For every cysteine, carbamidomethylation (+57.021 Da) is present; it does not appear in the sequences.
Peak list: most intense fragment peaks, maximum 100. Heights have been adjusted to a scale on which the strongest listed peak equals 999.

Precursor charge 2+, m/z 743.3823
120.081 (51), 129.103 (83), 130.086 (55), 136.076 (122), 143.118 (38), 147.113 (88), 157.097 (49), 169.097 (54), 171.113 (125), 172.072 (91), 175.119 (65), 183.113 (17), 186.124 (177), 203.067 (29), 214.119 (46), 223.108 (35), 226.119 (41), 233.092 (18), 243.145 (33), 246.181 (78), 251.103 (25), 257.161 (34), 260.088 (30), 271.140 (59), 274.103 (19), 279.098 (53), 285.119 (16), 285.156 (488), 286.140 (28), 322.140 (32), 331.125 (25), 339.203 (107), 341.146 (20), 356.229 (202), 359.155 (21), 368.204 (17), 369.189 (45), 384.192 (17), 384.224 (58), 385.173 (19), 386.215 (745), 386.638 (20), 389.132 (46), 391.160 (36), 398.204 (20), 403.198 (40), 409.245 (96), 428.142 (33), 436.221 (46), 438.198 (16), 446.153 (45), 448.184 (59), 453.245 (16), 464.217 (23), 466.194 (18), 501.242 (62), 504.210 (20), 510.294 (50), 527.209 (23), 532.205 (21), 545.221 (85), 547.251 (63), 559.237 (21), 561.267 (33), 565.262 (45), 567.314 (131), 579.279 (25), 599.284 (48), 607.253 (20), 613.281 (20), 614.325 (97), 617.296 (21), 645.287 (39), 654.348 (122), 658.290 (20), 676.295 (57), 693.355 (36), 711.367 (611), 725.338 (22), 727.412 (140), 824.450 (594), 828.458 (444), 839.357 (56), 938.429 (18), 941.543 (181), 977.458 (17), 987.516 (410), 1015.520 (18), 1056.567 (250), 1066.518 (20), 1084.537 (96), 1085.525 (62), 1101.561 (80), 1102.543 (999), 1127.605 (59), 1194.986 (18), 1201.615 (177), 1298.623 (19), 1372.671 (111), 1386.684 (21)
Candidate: VGSDADITIIDPNR
Est. probability: 99%
Modified residues: none | Chemical formula: C62H104N18O24 | Matched intensity: 27% | Residues the ladder does not order: S3-D4, P12-N13
Peak labels: y3 = 386.22 | y7 = 828.46 | y9 = 1056.57 | y8 = 941.54 | y6 = 727.41 | y5 = 614.33 | b6 = 545.22 | a2 = 129.10 | y1 = 175.12 | y4 = 501.24 | y10 = 1127.61 | b2 = 157.10 | int SDAD = 389.13 | y3-NH3 = 369.19 | b3-H2O = 226.12 | int GSD = 260.09 | int GSDA = 331.13 | b6-H2O = 527.21 | b4 = 359.16 | y13 = 1386.68 | b4-H2O = 341.15 | int SDA = 274.10 | y3-H2O = 368.20
Probable second peptide in the scan: IGNVNYLGSGTYVK (2+, m/z 742.89): y1 = 147.11 | b2 = 171.11 | y2 = 246.18 | b3 = 285.16 | b4 = 384.22 | y3 = 409.25 | y4 = 510.29 | y5 = 567.31 | y6 = 654.35 | y7 = 711.37 | y8 = 824.45 | y9 = 987.52 | y10 = 1101.56

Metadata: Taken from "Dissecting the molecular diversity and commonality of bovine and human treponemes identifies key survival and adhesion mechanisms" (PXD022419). Proteins were proteolysed with trypsin. Mass spectrometer used: Q Exactive.